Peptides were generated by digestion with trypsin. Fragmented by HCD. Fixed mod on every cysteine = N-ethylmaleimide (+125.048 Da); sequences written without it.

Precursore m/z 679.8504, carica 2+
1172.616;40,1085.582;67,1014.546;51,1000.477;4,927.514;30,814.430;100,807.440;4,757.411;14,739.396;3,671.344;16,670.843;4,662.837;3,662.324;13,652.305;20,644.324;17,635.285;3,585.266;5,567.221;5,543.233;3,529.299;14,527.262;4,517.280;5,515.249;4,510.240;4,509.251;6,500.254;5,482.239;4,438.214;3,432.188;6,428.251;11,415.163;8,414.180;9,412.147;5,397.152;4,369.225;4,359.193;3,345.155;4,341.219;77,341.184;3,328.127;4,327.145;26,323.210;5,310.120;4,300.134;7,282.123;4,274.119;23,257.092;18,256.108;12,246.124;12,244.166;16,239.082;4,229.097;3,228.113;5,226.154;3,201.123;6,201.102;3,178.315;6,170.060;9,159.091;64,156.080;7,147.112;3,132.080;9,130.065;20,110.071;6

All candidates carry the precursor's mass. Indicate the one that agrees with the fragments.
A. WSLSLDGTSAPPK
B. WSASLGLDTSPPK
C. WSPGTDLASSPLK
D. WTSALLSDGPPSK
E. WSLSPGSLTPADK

The answer is B.

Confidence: high
Fragment matches: 147.112 y1 +K; 244.166 y2 +P; 341.219 y3 +P; 428.251 y4 +S; 529.299 y5 +T; 644.324 y6 +D; 757.411 y7 +L; 814.430 y8 +G; 927.514 y9 +L; 1014.546 y10 +S; 1085.582 y11 +A; 1172.616 y12 +S; 274.119 b2 +WS; 345.155 b3 +A; 432.188 b4 +S; 226.154 y2-H2O; 323.210 y3-H2O; 739.396 y7-H2O; 256.108 b2-H2O; 327.145 b3-H2O; 414.180 b4-H2O; 527.262 b5-H2O; 1000.477 b10-H2O; 246.124 a2; 670.843 p-H2O++; 671.344 p-NH3++; 201.123 internal SL; 359.193 internal SASL; 159.091 Imm-W